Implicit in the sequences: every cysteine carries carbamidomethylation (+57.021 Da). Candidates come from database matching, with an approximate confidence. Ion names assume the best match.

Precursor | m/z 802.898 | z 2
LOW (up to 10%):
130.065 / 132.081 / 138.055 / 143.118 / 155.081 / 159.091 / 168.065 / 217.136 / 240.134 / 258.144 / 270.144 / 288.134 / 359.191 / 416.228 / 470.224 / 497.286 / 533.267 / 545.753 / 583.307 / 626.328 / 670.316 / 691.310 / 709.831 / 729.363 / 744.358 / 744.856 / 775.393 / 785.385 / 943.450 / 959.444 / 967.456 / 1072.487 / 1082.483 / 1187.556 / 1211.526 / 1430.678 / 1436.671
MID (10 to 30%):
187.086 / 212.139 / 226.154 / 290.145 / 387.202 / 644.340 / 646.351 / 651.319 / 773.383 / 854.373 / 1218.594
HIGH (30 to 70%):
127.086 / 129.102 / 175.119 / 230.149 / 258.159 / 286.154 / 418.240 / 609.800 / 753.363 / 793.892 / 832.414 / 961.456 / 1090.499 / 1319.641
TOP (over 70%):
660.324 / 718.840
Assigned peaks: 175.119 (y1+ +R); 290.145 (y2+ +D); 418.240 (y3+ +K); 533.267 (y4+ +D); 646.351 (y5+ +L); 775.393 (y6+ +E); 832.414 (y7+ +G); 961.456 (y8+ +E); 1090.499 (y9+ +E); 545.753 (y9++); 1218.594 (y10+ +K); 609.800 (y10++); 1319.641 (y11+ +T); 660.324 (y11++); 753.363 (y12++ +W); 286.154 (b2+ +VW); 387.202 (b3+ +T); 644.340 (b5+ +KE); 773.383 (b6+ +E); 959.444 (b8+ +GE); 1187.556 (b10+ +LD); 1430.678 (b12+ +KD); 943.450 (y8-H2O+); 1072.487 (y9-H2O+); 651.319 (y11-H2O++); 744.358 (y12-H2O++); 744.856 (y12-NH3++); 497.286 (b4-H2O+); 626.328 (b5-H2O+); 258.159 (a2+); 793.892 (precursor-H2O++); 212.139 (internal TK-H2O); 230.149 (internal TK); 240.134 (internal KE-H2O); 258.144 (internal KE); 288.134 (internal WT); 359.191 (internal TKE); 416.228 (internal WTK); 159.091 (W immonium)
Proposed sequence: VWTKEEGELDKDR
How sure: near certain, 99%
Monoisotopic mass: 1603.7842 Da
Matched intensity: 73%
Bond coverage: 12 of 12
Source protein: Titin (TTN, Q8WZ42)
Residues: 16064-16076
Protein's organism: Homo sapiens
Measured neutral mass: 1603.781 Da

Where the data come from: The sample under study is from Homo sapiens. The sample: method: strong cation exchange fractionation; extract: strong cation exchange peptide fraction; fraction: SCX fraction 5. enzyme=trypsin. Fragmentation used: HCD.